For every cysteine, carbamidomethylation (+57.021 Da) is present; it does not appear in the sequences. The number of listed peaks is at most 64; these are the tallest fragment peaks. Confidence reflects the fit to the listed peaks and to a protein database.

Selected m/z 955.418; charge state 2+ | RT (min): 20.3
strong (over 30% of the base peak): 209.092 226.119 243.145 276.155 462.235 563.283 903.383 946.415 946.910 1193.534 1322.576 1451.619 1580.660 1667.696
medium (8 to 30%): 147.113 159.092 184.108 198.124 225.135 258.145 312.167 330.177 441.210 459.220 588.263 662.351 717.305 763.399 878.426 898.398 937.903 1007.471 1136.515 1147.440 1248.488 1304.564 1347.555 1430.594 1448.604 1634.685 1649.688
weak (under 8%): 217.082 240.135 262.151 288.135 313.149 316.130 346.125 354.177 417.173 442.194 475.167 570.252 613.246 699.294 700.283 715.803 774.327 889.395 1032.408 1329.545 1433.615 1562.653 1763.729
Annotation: y1 = 147.113; immonium W = 159.092; SE internal = 217.082; b2-H2O = 225.135; b2-NH3 = 226.119; b2 = 243.145; y2-H2O = 258.145; y2 = 276.155; TW internal = 288.135; b3-H2O = 312.167; b3-NH3 = 313.149; WE internal = 316.130; b3 = 330.177; SEE internal = 346.125; TWE internal = 417.173; b4-H2O = 441.210; b4-NH3 = 442.194; b4 = 459.220; y3 = 462.235; SEEE internal = 475.167; y4 = 563.283; b5-H2O = 570.252; b5 = 588.263; y5 = 662.351; b6-H2O = 699.294; b6-NH3 = 700.283; b13-H2O^2 = 715.803; b6 = 717.305; y6 = 763.399; b7 = 774.327; y7 = 878.426; y15-H2O^2 = 889.395; y15^2 = 898.398; precursor-H2O^2 = 946.415; precursor-NH3^2 = 946.910; y8 = 1007.471; b9 = 1032.408; y9 = 1136.515; b10 = 1147.440; y10 = 1193.534; b11 = 1248.488; y11-H2O = 1304.564; y11 = 1322.576; b12-H2O = 1329.545; b12 = 1347.555; b13-H2O = 1430.594; y12-H2O = 1433.615; b13 = 1448.604; y12 = 1451.619; y13-H2O = 1562.653; y13 = 1580.660; b14 = 1634.685; y14-H2O = 1649.688; y14 = 1667.696; b15 = 1763.729
Top candidate: NKSEEEGEEDTVTWEK
Match probability: 0.99
Cleavages seen: 15 of 15; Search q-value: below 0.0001

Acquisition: organism=Photorhabdus laumondii. Proteins were proteolysed with trypsin. Data acquired on Q Exactive.